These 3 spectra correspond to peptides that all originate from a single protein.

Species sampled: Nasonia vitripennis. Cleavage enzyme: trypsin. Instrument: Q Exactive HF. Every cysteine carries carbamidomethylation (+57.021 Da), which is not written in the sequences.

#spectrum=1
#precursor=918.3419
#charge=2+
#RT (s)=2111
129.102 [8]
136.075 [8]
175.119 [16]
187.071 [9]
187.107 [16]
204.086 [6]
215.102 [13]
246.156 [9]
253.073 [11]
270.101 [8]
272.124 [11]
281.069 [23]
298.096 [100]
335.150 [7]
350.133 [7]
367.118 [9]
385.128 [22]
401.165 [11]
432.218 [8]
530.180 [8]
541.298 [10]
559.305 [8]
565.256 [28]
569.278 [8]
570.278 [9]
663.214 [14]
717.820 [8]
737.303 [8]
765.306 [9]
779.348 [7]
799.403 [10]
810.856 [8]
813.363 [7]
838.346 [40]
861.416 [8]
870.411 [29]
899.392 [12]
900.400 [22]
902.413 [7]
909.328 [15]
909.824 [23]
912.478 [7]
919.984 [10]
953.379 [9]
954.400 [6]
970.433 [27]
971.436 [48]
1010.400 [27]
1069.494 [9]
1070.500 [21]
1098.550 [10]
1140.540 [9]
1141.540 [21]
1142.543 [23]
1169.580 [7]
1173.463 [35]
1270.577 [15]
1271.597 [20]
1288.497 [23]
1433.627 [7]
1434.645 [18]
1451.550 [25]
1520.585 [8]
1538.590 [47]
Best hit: CHSYDYGDTGDMVCR
Posterior probability: 0.99
Assigned peaks: {"136.075": "imm(Y)", "175.119": "y(1)+", "270.101": "a(2)+", "298.096": "b(2)+", "335.150": "y(2)+", "367.118": "b(3)-H2O+", "385.128": "b(3)+", "530.180": "b(4)-H2O+", "565.256": "y(4)+", "663.214": "b(5)+", "737.303": "y(6)+", "838.346": "y(7)+", "909.328": "prec-H2O++", "909.824": "prec-NH3++", "953.379": "y(8)+", "1010.400": "y(9)+", "1173.463": "y(10)+", "1288.497": "y(11)+", "1451.550": "y(12)+", "1520.585": "y(13)-H2O+", "1538.590": "y(13)+"}
Probably co-isolated: DVGEYEAVASNEHGEAR, charge 2, m/z 916.91; its peaks: b(2)+ 215.102, y(2)+ 246.156, b(3)+ 272.124, b(4)+ 401.165, y(4)+ 432.218, y(5)+ 569.278, y(8)+ 899.392, y(9)+ 970.433, y(10)+ 1069.494, y(11)+ 1140.540

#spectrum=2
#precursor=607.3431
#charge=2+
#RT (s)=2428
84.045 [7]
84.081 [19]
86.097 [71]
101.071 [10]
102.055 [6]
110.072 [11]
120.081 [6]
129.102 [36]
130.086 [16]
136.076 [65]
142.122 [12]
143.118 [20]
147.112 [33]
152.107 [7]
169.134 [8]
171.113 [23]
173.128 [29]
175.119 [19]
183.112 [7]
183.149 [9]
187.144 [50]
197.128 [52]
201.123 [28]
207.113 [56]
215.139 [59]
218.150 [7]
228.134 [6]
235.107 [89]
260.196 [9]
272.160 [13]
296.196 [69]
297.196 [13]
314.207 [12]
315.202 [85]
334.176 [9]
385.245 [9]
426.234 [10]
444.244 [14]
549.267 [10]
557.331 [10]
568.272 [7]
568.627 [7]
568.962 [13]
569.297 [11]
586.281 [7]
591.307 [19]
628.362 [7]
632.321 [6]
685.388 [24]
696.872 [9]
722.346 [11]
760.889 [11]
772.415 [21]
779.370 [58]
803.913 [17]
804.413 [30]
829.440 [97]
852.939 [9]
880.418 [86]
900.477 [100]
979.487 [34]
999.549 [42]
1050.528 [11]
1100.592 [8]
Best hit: LTVAGSGALEPAK
Posterior probability: 0.99
Assigned peaks: {"84.045": "imm(E-H2O)", "84.081": "imm(K-NH3)", "86.097": "imm(L/I)", "102.055": "imm(E)", "129.102": "y(1)-H2O+", "130.086": "y(1)-NH3+", "143.118": "internal VA-CO", "147.112": "y(1)+", "171.113": "internal VA", "187.144": "a(2)+", "197.128": "b(2)-H2O+", "201.123": "y(2)-NH3+", "215.139": "b(2)+", "218.150": "y(2)+", "228.134": "internal VAG", "272.160": "internal TVA", "296.196": "b(3)-H2O+", "314.207": "b(3)+", "315.202": "y(3)+", "385.245": "b(4)+", "426.234": "y(4)-H2O+", "444.244": "y(4)+", "557.331": "y(5)+", "628.362": "y(6)+", "685.388": "y(7)+", "772.415": "y(8)+", "829.440": "y(9)+", "900.477": "y(10)+", "999.549": "y(11)+", "1100.592": "y(12)+"}

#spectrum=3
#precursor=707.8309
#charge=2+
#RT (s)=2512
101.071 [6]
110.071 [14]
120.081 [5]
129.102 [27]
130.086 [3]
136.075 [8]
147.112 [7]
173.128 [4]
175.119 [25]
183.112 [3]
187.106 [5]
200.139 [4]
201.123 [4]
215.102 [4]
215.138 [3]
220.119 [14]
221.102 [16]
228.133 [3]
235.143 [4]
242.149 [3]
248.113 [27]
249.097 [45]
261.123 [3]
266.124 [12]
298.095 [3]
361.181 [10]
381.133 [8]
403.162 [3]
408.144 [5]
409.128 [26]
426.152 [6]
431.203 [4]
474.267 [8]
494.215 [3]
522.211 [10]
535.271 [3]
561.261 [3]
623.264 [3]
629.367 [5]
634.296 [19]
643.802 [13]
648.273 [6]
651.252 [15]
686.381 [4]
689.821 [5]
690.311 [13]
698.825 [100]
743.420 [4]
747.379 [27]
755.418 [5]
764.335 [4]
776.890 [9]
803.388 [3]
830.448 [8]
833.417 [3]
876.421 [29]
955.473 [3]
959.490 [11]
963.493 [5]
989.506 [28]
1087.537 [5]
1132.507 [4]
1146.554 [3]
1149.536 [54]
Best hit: QHCLELCLGER
Posterior probability: 0.99
Assigned peaks: {"101.071": "a(1)+", "110.071": "imm(H)", "175.119": "y(1)+", "248.113": "b(2)-H2O+", "249.097": "b(2)-NH3+", "266.124": "b(2)+", "298.095": "internal HC", "361.181": "y(3)+", "403.162": "internal CLE", "408.144": "b(3)-H2O+", "409.128": "b(3)-NH3+", "426.152": "b(3)+", "474.267": "y(4)+", "522.211": "b(4)-NH3+", "634.296": "y(5)+", "643.802": "y(10)++", "651.252": "b(5)-NH3+", "698.825": "prec-H2O++", "747.379": "y(6)+", "764.335": "b(6)-NH3+", "876.421": "y(7)+", "989.506": "y(8)+", "1132.507": "y(9)-NH3+", "1149.536": "y(9)+"}

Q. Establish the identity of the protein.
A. Uncharacterized protein (A0A7M7QY84).

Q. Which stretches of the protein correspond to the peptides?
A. QHCLELCLGER (197-207), LTVAGSGALEPAK (231-243), CHSYDYGDTGDMVCR (297-311).

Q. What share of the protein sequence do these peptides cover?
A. 39/734 residues (5%).